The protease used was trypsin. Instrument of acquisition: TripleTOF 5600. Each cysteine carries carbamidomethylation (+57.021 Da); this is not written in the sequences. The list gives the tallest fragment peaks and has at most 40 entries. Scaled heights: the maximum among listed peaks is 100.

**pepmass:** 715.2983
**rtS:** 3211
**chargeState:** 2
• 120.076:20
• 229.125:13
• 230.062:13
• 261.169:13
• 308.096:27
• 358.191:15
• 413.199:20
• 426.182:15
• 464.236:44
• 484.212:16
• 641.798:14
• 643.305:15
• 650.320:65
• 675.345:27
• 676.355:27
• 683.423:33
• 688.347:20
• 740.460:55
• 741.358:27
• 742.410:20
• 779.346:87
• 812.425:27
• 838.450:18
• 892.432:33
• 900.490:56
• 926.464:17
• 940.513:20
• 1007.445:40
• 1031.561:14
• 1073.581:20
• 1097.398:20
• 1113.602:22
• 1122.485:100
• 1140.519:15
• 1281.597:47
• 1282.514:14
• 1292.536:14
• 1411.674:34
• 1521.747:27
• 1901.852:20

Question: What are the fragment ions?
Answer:
| m/z | ion |
|---|---|
| 464.236 | y4 |
| 650.320 | y5 +W |
| 779.346 | y6 +E |
| 892.432 | y7 +I |
| 1007.445 | y8 +D |
| 1122.485 | y9 +D |
| 1282.514 | y10 +C |
| 1097.398 | b8 |

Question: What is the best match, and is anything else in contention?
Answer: FCDDIEWMTGR
Posterior probability: 0.99
Close rivals: none

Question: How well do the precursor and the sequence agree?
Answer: Theoretical m/z 715.2974; mass error +1.3 ppm.

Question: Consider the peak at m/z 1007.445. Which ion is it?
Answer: At m/z 1007.445 the ion is y8, which denotes the last 8 residues (DIEWMTGR), charge 1+.